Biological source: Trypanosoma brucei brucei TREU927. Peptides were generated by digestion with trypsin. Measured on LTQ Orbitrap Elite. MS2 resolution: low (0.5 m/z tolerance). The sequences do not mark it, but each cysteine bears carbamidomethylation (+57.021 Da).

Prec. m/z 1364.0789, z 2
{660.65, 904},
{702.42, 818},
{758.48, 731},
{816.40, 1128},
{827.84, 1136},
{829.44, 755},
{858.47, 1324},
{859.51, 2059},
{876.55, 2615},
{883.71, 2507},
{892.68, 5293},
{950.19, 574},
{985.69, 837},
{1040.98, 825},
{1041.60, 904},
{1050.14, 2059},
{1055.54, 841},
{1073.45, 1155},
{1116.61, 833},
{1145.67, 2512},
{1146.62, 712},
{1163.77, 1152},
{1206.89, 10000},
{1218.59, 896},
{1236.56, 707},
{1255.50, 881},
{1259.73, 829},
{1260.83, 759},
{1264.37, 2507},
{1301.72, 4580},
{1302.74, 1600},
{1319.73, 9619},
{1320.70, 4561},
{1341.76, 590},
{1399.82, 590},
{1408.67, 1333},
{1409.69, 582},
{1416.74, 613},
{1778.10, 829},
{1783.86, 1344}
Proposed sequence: AEDALEEADEYGDWGAEPGFEDRR
Confidence in the match: highly likely
Also possible: -
Elemental formula: C116H163N31O46 | Calculated mass: 2726.1368 Da | Share of listed intensity explained: 82%
Identified fragments: 758.48: b7 | 827.84: y14^2+ | 829.44: b8 | 858.47: y7-H2O | 859.51: y7-NH3 | 876.55: y7 | 883.71: y15-H2O^2+ | 892.68: y15^2+ | 950.19: y16^2+ | 985.69: y17^2+ | 1050.14: y18^2+ | 1055.54: b10-H2O | 1073.45: b10 | 1116.61: y10-NH3 | 1206.89: y21^2+ | 1218.59: b11-H2O | 1236.56: b11 | 1264.37: y22^2+ | 1301.72: y11-H2O | 1302.74: y11-H2O M+1 | 1319.73: y11 | 1320.70: y11 M+1 | 1408.67: b13 | 1409.69: b13 M+1 | 1416.74: y12-H2O | 1783.86: y15